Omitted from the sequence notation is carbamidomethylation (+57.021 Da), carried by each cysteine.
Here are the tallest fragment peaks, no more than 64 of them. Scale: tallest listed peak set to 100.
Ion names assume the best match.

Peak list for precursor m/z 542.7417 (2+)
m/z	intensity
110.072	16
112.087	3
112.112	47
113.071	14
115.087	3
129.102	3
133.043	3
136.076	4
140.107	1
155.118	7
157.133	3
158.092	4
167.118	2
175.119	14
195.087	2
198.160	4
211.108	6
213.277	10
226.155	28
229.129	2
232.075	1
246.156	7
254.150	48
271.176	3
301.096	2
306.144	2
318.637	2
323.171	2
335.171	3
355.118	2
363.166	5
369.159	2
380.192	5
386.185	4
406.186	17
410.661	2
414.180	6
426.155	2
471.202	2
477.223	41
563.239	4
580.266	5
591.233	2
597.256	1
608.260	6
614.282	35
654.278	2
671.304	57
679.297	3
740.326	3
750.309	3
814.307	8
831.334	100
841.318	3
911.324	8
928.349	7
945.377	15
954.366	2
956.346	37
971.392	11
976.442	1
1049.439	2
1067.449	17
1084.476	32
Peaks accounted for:
ion	m/z
y7	831.334
y6	671.304
b2	254.150
a1	112.112
y4	477.223
y5	614.282
parent	1084.476
a2	226.155
y3	406.186
immonium H	110.072
y8	945.377
y1	175.119
y7-NH3	814.307
y8-NH3	928.349
y2	246.156
b3	414.180
b5	608.260
a5	580.266
y1-NH3	158.092
a3	386.185
b6	679.297
immonium C(cam)	133.043
immonium R-NH3	112.087
b4	471.202
int CGH	355.118
int CGHA	426.155
b5-NH3	591.233
y2-NH3	229.129
int GH	195.087
y6-NH3	654.278
int AC	232.075
b1	140.107
y5-NH3	597.256
Peptide matches: {"(+26.02)-INCGHACAR": 0.90}
PTMs: an acetaldehyde adduct on the N-terminus; Theoretical neutral mass: 1083.4702 Da; Matched intensity: 75%; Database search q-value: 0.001; Measured neutral mass: 1083.469 Da

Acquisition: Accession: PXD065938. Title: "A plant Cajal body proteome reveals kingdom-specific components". The biological material was derived from Nicotiana benthamiana. Conditions of this sample: material: leaf; extract: streptavidin-enriched biotinylated proteins; treatment: biotin labelling; method: Q Exactive HF, top7; pooled peak list. Proteins were proteolysed with trypsin. Multiply charged fragments may be listed at their singly charged m/z, since the data were charge-deconvoluted.